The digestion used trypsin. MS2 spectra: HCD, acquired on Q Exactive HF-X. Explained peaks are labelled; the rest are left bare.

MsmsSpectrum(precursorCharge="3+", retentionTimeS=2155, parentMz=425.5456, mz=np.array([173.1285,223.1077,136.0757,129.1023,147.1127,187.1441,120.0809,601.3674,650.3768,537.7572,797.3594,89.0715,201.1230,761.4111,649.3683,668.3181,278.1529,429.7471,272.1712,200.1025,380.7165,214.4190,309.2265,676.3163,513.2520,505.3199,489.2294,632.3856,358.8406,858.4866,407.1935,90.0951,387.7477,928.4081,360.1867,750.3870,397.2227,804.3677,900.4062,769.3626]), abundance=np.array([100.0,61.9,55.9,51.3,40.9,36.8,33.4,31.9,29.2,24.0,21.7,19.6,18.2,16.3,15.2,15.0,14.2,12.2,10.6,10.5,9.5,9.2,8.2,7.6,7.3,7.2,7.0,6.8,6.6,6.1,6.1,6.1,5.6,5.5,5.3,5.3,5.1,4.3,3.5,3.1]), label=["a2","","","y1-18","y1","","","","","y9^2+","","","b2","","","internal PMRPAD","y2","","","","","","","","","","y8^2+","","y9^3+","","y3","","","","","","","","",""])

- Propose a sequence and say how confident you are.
  SIPMRPADEMK [very high]